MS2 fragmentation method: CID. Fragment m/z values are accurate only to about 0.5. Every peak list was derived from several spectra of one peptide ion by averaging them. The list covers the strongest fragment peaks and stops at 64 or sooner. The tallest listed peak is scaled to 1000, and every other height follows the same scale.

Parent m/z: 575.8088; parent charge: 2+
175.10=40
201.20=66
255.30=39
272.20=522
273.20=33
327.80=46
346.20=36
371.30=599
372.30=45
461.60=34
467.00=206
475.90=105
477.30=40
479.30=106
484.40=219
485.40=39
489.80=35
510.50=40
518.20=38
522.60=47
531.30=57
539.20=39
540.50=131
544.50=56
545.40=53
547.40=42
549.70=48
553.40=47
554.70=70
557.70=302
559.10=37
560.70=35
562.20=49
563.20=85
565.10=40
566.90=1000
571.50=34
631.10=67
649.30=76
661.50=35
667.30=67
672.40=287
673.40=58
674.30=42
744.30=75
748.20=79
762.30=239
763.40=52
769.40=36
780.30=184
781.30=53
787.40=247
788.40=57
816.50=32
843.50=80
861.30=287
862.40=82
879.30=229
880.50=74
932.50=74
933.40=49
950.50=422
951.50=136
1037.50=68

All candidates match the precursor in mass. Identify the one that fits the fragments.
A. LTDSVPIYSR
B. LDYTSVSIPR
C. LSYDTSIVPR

Answer C: LSYDTSIVPR.

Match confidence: 99%
Assigned peaks: y1 at 175.10 | b2 at 201.20 | y2 at 272.20 | b3-H2O at 346.20 | y3 at 371.30 | y3 13C at 372.30 | y8-H2O²⁺ at 467.00 | y8²⁺ at 475.90 | b4 at 479.30 | y4 at 484.40 | y4 13C at 485.40 | y5-H2O at 553.40 | b5-H2O at 562.20 | prec-H2O²⁺ at 566.90 | y5 at 571.50 | b6-H2O at 649.30 | b6 at 667.30 | y6 at 672.40 | y6 13C at 673.40 | b7-H2O at 762.30 | b7-H2O 13C at 763.40 | y7-H2O at 769.40 | b7 at 780.30 | b7 13C at 781.30 | y7 at 787.40 | y7 13C at 788.40 | b8-H2O at 861.30 | b8-H2O 13C at 862.40 | b8 at 879.30 | y8-H2O at 932.50 | y8 at 950.50 | y8 13C at 951.50 | y9 at 1037.50